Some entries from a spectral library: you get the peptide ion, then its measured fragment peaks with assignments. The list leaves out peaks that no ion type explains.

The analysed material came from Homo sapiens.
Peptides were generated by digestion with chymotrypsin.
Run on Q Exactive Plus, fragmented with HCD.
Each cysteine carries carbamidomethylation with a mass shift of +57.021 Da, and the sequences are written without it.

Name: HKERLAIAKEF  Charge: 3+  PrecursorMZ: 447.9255
#1 110.071 = 1000 [immonium H]
#2 120.081 = 889 [immonium F]
#3 166.086 = 509 [y1]
#4 102.055 = 197 [immonium E]
#5 460.277 = 158 [b8++]
#6 524.326 = 153 [b9++]
#7 277.116 = 140 [y2-H2O]
#8 442.248 = 117 [p-NH3+++]
#9 588.841 = 87 [b10++]
#10 602.850 = 84 [y10++]
#11 399.234 = 73 [internal-ERL]
#12 494.267 = 63 [y4]
Chance of being right: 99%

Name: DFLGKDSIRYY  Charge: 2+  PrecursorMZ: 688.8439
#1 235.107 = 1000 [a2]
#2 1001.503 = 975 [y8]
#3 263.102 = 968 [b2]
#4 816.386 = 661 [y6]
#5 701.360 = 389 [y5]
#6 557.797 = 360 [y9++]
#7 186.123 = 266 [internal-GK]
#8 1114.585 = 232 [y9]
#9 944.482 = 199 [y7]
#10 120.081 = 198 [immonium F]
#11 631.331 = 150 [y10++]
#12 201.123 = 137 [internal-SI]
#13 136.075 = 135 [immonium Y]
#14 376.185 = 102 [b3]
#15 680.336 = 101 [p-NH3++]
#16 472.744 = 101 [y7++]
#17 173.128 = 93 [internal-SI-CO]
#18 614.329 = 72 [y4]
#19 516.776 = 59 [b9++]
#20 233.164 = 59 [internal-FL-CO]
#21 345.143 = 54 [y2]
#22 679.839 = 52 [p-H2O++]
#23 299.207 = 52 [internal-LGK]
#24 182.081 = 50 [y1]
#25 301.150 = 44 [internal-GKD]
#26 464.234 = 44 [y7-NH3++]
#27 984.482 = 41 [y8-NH3]
#28 433.210 = 40 [b4]
#29 414.234 = 34 [internal-LGKD]
#30 548.792 = 30 [y9-H2O++]
#31 358.177 = 27 [b3-H2O]
#32 183.113 = 26 [internal-SI-H2O]
#33 261.158 = 25 [internal-FL]
Chance of being right: 99%